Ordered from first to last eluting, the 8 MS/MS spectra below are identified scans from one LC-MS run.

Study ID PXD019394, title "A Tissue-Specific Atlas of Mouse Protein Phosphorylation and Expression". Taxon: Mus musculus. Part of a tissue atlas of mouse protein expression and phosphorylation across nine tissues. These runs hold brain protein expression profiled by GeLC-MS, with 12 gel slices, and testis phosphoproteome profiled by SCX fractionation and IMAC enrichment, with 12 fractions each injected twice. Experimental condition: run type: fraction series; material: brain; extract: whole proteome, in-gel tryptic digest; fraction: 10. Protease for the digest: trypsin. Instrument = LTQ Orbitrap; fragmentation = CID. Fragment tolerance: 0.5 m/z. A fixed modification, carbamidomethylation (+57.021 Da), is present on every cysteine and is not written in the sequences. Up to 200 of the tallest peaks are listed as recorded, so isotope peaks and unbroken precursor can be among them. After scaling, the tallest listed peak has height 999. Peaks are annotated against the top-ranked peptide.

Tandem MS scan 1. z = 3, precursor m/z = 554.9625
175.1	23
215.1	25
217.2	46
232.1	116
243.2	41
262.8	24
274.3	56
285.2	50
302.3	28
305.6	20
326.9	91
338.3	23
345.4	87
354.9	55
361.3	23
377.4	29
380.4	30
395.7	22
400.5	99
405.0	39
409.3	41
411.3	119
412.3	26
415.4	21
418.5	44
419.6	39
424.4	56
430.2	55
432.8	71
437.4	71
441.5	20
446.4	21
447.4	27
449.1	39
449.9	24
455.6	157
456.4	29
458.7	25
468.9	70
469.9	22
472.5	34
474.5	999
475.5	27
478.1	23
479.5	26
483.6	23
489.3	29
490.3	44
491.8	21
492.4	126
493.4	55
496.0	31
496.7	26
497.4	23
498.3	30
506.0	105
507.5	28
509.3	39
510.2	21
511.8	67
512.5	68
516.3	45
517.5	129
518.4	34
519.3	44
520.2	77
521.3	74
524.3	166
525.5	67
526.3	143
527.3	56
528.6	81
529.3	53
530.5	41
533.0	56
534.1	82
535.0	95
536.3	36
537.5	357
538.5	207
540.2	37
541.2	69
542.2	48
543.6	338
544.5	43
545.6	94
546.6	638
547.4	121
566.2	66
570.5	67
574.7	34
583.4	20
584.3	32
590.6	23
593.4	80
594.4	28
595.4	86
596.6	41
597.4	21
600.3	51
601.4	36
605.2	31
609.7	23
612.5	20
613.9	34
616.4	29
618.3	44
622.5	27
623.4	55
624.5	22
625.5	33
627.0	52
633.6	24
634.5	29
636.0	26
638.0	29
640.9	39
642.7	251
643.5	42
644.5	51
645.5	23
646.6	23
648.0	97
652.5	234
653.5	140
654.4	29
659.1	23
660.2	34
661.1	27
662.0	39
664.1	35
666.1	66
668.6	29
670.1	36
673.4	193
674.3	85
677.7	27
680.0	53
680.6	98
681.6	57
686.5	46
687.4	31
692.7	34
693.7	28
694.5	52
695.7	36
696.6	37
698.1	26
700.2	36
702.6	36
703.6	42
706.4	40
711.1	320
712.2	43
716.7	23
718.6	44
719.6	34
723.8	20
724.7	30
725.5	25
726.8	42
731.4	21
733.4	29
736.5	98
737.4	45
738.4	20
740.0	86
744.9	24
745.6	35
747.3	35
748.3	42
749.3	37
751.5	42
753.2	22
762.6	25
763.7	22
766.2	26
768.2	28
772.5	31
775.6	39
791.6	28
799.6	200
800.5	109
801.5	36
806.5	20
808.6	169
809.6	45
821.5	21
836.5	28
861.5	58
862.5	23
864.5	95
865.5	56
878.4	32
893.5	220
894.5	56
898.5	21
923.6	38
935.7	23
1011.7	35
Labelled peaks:
y1	175.1
y3	411.3
y4	524.3
y5	595.4
y6	652.5
y6 2+	326.9
y7	799.6
y7 2+	400.5
y12 2+	642.7
y13 2+	711.1
y13 3+	474.5
y14 3+	517.5
b2	243.2
b7	736.5
b8	864.5
b10 2+	535.0
y3 iso1	412.3
y5 iso1	596.6
b7 iso1	737.4
y7 iso1	800.5
b8 iso1	865.5
Putative peptide: LEHGEGLQFGAIHVR
Reliability: 0.99
Elemental formula: C74H115N23O21
Protein's organism: Mus musculus
Neutral mass: 1661.866 Da
Residues whose order the peaks leave open: G4-L7, H13-V14

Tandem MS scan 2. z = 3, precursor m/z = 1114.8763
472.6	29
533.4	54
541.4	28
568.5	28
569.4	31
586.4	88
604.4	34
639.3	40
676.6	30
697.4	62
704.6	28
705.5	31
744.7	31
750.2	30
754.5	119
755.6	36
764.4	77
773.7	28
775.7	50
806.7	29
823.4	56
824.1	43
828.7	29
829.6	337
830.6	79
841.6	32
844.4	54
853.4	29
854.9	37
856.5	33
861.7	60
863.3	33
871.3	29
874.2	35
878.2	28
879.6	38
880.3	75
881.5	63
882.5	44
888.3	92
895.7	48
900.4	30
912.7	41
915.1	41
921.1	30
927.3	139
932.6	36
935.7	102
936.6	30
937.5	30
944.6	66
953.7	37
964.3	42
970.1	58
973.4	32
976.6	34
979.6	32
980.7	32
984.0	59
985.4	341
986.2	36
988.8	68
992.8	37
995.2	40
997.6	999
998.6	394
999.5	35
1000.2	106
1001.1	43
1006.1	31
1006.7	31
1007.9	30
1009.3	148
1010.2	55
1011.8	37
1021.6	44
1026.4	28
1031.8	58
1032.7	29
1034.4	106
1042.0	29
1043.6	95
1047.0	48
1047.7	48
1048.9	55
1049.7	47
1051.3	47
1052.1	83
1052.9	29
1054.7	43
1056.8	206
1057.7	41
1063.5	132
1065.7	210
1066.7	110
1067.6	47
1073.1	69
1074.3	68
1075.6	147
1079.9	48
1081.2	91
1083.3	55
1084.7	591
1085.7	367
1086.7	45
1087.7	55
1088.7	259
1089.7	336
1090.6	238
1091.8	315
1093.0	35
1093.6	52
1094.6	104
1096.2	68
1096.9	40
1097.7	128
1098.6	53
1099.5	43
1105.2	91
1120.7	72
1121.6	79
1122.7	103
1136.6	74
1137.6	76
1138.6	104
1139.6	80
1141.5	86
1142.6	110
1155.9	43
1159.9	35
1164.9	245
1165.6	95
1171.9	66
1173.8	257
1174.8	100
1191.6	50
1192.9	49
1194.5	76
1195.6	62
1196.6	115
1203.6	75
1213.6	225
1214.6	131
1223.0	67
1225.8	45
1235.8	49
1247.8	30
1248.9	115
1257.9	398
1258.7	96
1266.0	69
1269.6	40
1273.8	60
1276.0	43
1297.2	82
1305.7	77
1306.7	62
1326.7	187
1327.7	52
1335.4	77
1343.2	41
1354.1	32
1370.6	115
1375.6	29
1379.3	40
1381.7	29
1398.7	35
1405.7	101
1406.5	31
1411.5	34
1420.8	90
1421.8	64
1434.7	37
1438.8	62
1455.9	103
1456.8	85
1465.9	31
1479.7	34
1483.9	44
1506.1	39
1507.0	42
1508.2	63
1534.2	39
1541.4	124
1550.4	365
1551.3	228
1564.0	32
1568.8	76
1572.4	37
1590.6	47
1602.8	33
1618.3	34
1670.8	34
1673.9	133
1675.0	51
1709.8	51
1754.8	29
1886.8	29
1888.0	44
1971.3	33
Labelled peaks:
y5	533.4
y6	604.4
y9	829.6
y11	997.6
y12	1084.7
y13	1213.6
y14	1326.7
y15	1455.9
b9	1063.5
b10	1191.6
b11	1305.7
b12	1420.8
b15	1673.9
b16 2+	888.3
b17	1888.0
b18 2+	1009.3
b19 2+	1065.7
b21 2+	1173.8
b23 2+	1257.9
b27 2+	1405.7
b30 2+	1550.4
y11-H2O	979.6
b17-H2O 2+	935.7
b18-H2O 2+	1000.2
b19-H2O 2+	1056.8
b21-H2O 2+	1164.9
b23-H2O 2+	1248.9
b24-H2O 2+	1297.2
b30-H2O 2+	1541.4
b5 or y6-H2O	586.4
b26 2+ or y27-H2O 2+	1370.6
y9 iso1	830.6
y11 iso1	998.6
y12 iso1	1085.7
y13 iso1	1214.6
b11 iso1	1306.7
y14 iso1	1327.7
b12 iso1	1421.8
y15 iso1	1456.8
b15 iso1	1675.0
Putative peptide: FGAYM[Oxidation]QVHIQNDGPVTIELESPAPGAASSDPK
Reliability: 0.90
Elemental formula: C146H224N38O50S
Protein's organism: Mus musculus
Neutral mass: 3341.607 Da
Residues whose order the peaks leave open: F1-I9, G13-V15, P22-A23, P24-A26, S28-D30, P31-K32

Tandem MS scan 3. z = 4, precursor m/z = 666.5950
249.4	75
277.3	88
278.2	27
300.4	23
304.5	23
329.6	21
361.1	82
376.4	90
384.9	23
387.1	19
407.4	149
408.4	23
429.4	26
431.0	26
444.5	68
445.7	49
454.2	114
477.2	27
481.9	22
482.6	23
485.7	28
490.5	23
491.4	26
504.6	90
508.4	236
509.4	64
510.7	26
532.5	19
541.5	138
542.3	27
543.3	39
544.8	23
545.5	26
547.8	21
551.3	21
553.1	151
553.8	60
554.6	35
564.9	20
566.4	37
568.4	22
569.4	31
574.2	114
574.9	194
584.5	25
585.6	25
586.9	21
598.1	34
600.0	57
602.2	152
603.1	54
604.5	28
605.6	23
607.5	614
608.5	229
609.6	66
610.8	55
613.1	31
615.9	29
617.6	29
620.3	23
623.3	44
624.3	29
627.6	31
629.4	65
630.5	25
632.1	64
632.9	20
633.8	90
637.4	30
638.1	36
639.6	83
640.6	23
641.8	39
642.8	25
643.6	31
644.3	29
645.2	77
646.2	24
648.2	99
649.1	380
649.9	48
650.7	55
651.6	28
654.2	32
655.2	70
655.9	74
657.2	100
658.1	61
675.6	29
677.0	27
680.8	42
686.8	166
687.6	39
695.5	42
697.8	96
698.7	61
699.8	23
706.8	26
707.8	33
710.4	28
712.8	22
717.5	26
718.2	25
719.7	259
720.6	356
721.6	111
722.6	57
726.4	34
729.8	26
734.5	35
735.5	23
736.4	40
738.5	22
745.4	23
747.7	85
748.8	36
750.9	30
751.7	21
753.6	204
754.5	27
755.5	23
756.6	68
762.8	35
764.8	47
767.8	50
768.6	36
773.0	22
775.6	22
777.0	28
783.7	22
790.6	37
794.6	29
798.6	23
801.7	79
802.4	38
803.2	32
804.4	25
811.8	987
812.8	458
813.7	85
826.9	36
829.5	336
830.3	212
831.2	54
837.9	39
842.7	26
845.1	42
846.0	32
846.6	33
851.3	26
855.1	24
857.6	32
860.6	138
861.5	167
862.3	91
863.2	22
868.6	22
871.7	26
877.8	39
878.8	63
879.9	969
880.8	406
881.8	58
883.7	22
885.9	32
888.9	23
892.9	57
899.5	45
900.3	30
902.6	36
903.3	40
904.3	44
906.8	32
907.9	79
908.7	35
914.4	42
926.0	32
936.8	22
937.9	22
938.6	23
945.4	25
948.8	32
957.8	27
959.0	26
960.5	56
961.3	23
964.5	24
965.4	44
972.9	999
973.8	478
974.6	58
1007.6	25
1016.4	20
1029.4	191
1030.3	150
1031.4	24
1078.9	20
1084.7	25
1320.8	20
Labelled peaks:
y3	407.4
y4	508.4
y5	607.5
y6	720.6
y6 2+	361.1
b7	745.4
b9	1007.6
b9 2+	504.6
b16 2+	879.9
b17 2+	972.9
b17 3+	649.1
b18 2+	1029.4
b18 3+	686.8
b12 3+ or y7 2+	454.2
b10 2+ or y14 3+	553.1
y15 3+ or b11 2+	602.2
y3 iso1	408.4
y4 iso1	509.4
y5 iso1	608.5
y6 iso1	721.6
Putative peptide: GKMEDIADFPVRPSDVWIVTYPK
Reliability: 0.99
Elemental formula: C123H187N29O35S
Protein's organism: Mus musculus
Neutral mass: 2662.351 Da
Residues whose order the peaks leave open: G1-A7, D8-F9, P10-V16, Y21-K23

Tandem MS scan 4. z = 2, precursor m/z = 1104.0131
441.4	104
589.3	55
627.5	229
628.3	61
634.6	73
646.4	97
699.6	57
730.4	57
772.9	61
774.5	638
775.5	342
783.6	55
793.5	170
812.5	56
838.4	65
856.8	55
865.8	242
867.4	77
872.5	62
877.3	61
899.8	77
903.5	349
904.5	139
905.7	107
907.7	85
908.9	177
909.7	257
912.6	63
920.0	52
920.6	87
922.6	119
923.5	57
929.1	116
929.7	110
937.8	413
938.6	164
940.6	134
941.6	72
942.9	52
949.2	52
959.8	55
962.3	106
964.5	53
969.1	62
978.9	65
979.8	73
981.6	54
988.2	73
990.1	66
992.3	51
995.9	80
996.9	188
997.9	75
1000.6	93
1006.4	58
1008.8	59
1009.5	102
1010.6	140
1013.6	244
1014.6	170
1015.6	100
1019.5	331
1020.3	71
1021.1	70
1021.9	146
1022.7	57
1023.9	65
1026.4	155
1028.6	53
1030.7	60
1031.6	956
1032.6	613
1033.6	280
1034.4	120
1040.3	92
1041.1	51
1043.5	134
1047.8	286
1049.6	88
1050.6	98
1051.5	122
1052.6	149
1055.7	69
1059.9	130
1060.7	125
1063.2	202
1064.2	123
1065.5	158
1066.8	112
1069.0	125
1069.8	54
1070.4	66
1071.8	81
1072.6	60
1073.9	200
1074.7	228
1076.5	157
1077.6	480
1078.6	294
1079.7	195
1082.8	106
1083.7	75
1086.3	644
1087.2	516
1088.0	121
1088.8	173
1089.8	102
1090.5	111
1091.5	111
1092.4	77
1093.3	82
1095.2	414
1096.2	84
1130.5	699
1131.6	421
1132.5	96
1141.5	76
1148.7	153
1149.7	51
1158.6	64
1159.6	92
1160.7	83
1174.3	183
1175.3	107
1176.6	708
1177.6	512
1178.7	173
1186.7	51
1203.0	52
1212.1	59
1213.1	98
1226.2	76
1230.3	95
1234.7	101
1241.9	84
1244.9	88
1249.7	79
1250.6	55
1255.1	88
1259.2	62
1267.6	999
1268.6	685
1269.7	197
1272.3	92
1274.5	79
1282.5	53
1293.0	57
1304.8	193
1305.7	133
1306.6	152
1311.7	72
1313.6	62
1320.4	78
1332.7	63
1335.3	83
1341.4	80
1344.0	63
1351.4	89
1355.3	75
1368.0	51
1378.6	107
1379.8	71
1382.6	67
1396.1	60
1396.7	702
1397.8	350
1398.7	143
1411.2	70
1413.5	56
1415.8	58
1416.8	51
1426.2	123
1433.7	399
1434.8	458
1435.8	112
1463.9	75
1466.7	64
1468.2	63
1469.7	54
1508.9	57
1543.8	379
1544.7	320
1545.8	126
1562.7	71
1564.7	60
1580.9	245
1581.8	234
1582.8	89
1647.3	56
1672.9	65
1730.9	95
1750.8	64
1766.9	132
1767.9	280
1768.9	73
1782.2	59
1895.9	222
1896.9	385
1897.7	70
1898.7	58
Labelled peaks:
y3	441.4
y4	627.5
y5	774.5
y6	903.5
y7	1031.6
y8	1130.5
y9	1267.6
y10	1396.7
y11	1543.8
y14 2+	937.8
b8	940.6
b9	1077.6
b10	1176.6
b11	1304.8
b12	1433.7
b13	1580.9
b14	1766.9
b15	1895.9
y9-H2O	1249.7
b6-H2O	646.4
b7-H2O	793.5
b10-H2O	1158.6
a10	1148.7
precursor-H2O 2+	1095.2
y4 iso1	628.3
y5 iso1	775.5
y6 iso1	904.5
b8 iso1	941.6
y7 iso1	1032.6
b9 iso1	1078.6
y8 iso1	1131.6
b10 iso1	1177.6
y9 iso1	1268.6
b11 iso1	1305.7
y10 iso1	1397.8
y11 iso1	1544.7
b13 iso1	1581.8
Putative peptide: LGYGSWFEHVQEFWEHR
Reliability: 0.99
Elemental formula: C105H135N27O27
Protein's organism: Mus musculus
Neutral mass: 2206.012 Da
Residues whose order the peaks leave open: L1-Y3, G4-W6, H16-R17

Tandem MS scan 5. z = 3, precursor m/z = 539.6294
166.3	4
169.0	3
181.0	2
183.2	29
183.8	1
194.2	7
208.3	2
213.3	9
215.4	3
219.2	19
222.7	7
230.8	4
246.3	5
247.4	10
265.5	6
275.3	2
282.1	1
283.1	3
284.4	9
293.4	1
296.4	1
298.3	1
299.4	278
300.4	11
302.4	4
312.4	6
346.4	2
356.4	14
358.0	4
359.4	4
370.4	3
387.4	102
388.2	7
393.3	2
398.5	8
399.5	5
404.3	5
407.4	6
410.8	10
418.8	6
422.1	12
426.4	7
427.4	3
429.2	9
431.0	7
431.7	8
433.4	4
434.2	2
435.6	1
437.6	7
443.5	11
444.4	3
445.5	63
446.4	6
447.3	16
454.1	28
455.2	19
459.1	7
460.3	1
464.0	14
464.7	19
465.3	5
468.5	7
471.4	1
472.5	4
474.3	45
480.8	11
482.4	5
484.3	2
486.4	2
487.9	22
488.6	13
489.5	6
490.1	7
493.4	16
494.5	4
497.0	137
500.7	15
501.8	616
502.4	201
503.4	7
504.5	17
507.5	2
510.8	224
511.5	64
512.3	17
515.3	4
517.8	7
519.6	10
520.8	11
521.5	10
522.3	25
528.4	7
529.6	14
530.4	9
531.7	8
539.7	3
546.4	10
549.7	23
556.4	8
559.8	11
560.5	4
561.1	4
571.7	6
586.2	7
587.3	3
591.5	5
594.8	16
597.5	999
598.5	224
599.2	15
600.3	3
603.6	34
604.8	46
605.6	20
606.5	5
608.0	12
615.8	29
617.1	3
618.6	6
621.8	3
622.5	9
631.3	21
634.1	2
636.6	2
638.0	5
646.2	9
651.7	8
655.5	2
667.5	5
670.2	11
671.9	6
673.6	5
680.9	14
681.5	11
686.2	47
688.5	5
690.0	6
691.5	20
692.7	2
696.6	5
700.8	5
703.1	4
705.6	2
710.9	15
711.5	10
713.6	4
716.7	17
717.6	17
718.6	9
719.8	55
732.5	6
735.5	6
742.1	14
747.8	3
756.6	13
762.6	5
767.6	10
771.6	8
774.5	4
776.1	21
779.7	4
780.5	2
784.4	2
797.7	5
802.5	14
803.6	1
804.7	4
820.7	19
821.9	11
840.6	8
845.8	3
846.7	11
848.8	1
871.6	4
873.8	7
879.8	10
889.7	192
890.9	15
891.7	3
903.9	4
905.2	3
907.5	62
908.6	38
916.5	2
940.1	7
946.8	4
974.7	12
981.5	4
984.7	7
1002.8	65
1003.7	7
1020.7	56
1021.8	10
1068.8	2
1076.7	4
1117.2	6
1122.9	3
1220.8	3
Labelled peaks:
y3	387.4
y5	597.5
y5 2+	299.4
y12 2+	686.2
b8	907.5
b9	1020.7
b9 2+	510.8
b8-H2O	889.7
b8-H2O 2+	445.5
b9-H2O	1002.8
b9-H2O 2+	501.8
y3 iso1	388.2
y5 iso1	598.5
b9-H2O iso1	1003.7
b9 iso1	1021.8
Putative peptide: FVSILMESIPLPDR
Reliability: 0.99
Elemental formula: C74H121N17O21S
Protein's organism: Mus musculus
Neutral mass: 1615.866 Da
Residues whose order the peaks leave open: F1-V2, S3-S8, P10-L11, P12-R14

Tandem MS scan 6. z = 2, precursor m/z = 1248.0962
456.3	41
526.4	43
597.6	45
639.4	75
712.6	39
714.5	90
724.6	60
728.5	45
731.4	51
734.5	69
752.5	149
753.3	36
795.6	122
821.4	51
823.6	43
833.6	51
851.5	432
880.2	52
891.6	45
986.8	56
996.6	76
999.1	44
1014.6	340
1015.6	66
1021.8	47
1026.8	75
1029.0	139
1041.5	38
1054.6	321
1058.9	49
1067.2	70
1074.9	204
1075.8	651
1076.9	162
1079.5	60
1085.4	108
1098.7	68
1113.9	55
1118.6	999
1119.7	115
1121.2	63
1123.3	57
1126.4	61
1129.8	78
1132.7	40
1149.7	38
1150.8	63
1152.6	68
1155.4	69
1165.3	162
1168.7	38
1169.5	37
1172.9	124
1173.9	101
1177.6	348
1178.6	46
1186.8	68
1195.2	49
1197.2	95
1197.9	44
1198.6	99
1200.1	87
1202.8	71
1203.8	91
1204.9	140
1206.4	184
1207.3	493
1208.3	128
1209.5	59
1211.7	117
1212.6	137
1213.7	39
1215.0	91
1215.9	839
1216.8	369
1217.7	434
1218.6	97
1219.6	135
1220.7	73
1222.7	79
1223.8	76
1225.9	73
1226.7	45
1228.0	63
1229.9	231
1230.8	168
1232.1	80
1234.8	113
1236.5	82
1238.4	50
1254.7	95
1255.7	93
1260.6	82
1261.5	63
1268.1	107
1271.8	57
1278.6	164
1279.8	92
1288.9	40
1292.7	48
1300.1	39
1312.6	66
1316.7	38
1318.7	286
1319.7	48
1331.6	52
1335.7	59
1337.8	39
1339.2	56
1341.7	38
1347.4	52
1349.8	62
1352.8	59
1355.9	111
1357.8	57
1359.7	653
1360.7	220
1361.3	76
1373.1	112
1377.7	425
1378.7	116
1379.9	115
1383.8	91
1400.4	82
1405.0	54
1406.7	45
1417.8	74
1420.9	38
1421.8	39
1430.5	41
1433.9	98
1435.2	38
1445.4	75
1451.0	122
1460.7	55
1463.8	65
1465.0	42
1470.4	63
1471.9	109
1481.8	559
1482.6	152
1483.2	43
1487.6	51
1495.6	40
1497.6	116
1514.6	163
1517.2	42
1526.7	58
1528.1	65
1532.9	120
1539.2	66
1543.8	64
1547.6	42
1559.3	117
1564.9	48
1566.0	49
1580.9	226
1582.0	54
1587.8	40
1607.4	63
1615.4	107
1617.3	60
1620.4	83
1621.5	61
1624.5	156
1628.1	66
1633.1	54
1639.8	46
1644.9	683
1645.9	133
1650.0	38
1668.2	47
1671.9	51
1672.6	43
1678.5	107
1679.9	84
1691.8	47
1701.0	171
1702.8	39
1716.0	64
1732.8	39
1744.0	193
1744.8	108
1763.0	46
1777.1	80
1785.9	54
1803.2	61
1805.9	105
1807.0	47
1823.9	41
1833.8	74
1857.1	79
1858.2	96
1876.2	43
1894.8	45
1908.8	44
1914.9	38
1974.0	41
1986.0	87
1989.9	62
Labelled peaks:
y9	1118.6
y10	1217.7
y11	1318.7
y12	1481.8
y13	1644.9
y14	1744.0
y16	1986.0
b5	639.4
b6	752.5
b7	851.5
b8	1014.6
b9	1177.6
b10	1278.6
b11	1377.7
b13	1587.8
b14	1701.0
y12-H2O	1463.8
b6-H2O	734.5
b7-H2O	833.6
b8-H2O	996.6
b10-H2O	1260.6
b11-H2O	1359.7
a9	1149.7
b8 iso1	1015.6
y9 iso1	1119.7
b9 iso1	1178.6
y10 iso1	1218.6
b10-H2O iso1	1261.5
b10 iso1	1279.8
y11 iso1	1319.7
b11-H2O iso1	1360.7
b11 iso1	1378.7
y12-H2O iso1	1465.0
y13 iso1	1645.9
y14 iso1	1744.8
Putative peptide: HGWEELVYYTVPLIQEM[Oxidation]ESR
Reliability: 0.90
Elemental formula: C113H167N27O35S
Protein's organism: Mus musculus
Neutral mass: 2494.178 Da
Residues whose order the peaks leave open: H1-E4, P12-L13, Q15-R20

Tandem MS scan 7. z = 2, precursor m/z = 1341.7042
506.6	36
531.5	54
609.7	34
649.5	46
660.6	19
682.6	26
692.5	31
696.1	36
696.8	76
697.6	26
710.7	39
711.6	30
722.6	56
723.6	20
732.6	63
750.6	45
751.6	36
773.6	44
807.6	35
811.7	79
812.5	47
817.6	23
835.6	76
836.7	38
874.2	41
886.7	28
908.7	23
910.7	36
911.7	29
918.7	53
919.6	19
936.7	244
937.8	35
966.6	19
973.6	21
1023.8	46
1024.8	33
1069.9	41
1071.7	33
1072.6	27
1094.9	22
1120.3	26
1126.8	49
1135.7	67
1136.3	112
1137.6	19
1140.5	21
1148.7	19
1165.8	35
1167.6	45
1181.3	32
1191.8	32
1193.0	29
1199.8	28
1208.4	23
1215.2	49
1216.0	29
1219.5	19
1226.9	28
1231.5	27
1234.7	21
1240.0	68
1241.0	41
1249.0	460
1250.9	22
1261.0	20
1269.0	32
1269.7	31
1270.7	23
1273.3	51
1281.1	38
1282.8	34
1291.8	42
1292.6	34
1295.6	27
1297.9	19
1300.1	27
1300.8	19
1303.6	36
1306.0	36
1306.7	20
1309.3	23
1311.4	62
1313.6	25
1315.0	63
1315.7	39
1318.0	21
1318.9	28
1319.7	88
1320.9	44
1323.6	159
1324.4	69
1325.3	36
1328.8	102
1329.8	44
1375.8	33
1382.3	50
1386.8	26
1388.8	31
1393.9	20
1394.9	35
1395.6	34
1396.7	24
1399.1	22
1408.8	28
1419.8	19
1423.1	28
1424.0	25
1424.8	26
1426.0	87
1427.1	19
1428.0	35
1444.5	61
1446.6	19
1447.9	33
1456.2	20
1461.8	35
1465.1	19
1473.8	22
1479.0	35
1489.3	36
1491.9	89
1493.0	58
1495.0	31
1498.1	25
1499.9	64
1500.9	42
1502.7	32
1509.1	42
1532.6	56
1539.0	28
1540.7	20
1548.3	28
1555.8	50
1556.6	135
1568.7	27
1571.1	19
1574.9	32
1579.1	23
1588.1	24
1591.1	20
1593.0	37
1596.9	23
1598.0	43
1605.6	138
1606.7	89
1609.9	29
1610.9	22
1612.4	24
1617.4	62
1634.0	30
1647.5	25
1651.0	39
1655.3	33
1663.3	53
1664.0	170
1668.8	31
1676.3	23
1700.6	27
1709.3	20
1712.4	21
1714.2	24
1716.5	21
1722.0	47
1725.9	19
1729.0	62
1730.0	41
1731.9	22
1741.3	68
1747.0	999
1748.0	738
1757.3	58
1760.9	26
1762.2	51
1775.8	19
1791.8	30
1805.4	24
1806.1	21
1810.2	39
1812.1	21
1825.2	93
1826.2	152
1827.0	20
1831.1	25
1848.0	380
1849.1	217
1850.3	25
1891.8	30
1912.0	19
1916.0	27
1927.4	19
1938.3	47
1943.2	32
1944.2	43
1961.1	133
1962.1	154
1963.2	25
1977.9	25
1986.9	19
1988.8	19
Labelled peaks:
y4	531.5
y6	773.6
y9	1071.7
y12	1328.8
y13	1491.9
y14	1593.0
y16	1747.0
y17	1848.0
y18	1961.1
y23 2+	1249.0
b8	835.6
b9	936.7
b12	1191.8
y14-H2O	1574.9
y16-H2O	1729.0
y17-NH3	1831.1
b14-H2O	1393.9
b8 iso1	836.7
b9 iso1	937.8
y9 iso1	1072.6
y12 iso1	1329.8
y13 iso1	1493.0
y16 iso1	1748.0
y17 iso1	1849.1
y18 iso1	1962.1
Putative peptide: GEPEPIVLTPGTYGLSNALLETPWK
Reliability: 0.90
Elemental formula: C124H192N28O38
Protein's organism: Mus musculus
Neutral mass: 2681.394 Da
Residues whose order the peaks leave open: G1-E2, P3-V7, P10-G11, G14-S16, N17-L19, L20-E21, T22-K25

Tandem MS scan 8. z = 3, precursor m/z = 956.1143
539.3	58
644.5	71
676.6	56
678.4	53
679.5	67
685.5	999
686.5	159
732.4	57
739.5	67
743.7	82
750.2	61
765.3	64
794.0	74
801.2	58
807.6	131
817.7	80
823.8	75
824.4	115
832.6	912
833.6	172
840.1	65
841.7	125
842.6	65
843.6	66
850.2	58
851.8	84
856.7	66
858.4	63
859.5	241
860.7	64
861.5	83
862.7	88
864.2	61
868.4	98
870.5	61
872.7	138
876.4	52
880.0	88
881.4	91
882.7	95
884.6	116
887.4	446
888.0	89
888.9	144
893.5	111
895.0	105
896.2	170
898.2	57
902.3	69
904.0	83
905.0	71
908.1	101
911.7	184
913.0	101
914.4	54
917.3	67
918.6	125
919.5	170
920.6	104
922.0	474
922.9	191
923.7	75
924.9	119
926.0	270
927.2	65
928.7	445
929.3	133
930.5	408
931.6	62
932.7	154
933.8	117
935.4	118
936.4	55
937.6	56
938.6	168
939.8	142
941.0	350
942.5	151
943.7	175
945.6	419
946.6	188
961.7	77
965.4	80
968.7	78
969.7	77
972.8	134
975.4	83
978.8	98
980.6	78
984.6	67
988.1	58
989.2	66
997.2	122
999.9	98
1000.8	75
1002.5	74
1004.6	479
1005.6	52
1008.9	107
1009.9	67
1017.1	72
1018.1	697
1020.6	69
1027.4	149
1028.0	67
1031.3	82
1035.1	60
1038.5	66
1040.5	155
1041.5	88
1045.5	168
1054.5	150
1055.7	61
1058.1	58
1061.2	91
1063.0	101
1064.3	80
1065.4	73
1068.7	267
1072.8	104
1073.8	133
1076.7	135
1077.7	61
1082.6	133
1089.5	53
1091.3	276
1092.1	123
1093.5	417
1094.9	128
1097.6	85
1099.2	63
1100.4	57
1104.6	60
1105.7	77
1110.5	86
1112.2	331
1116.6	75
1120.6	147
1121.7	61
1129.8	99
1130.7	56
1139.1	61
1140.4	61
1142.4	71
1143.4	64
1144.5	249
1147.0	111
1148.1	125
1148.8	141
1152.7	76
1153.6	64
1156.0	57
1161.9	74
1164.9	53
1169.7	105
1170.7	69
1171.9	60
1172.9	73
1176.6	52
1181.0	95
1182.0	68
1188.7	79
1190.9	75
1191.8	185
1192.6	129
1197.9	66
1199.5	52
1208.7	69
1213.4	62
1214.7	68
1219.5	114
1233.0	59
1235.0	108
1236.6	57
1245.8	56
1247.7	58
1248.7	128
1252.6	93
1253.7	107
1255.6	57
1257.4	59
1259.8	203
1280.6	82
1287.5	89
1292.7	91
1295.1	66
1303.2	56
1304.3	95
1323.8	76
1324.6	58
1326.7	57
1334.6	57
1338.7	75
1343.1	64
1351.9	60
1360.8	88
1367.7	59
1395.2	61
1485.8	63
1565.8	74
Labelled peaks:
y7	685.5
y8	832.6
y9	945.6
y10	1076.7
y11	1191.8
y12	1338.7
y13	1485.8
y13 2+	743.7
y14 2+	807.6
y15 2+	887.4
y17 2+	1004.6
y19 2+	1068.7
y20 2+	1112.2
y22 2+	1248.7
b5	644.5
b8	859.5
b9	930.5
b10	1093.5
b11	1253.7
b15 2+	896.2
b17 2+	1018.1
b24 2+	1360.8
y7 iso1	686.5
y8 iso1	833.6
b9 iso1	931.6
y9 iso1	946.6
y10 iso1	1077.7
Putative peptide: IEQLCSGAAYCQFM[Oxidation]DMLFPGSIALK
Reliability: 0.95
Elemental formula: C126H196N30O38S4
Protein's organism: Mus musculus
Neutral mass: 2865.321 Da
Residues whose order the peaks leave open: I1-Q3, L4-C5, G7-A8, P19-L24